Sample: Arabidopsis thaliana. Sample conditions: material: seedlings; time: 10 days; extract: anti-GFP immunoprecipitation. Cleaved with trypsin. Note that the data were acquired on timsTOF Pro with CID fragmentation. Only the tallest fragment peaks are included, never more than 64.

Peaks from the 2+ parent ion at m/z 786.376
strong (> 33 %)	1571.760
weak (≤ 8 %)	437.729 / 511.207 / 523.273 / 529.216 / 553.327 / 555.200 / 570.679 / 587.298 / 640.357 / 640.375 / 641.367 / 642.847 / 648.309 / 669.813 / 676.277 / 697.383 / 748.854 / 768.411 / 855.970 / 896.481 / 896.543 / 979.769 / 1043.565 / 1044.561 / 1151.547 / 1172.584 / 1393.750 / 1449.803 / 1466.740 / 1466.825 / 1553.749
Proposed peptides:
#1 C(+57.02)Q(-17.03)KEFQQSQHLR | tentative, 40%
Precursor neutral mass: 1570.737 Da
Peak identities: 529.216 -> b4; 1043.565 -> y8; 768.411 -> y6; 896.481 -> y7; 511.207 -> b4-H2O; 1172.584 -> y9; 676.277 -> b5; 553.327 -> y4; 640.357 -> y5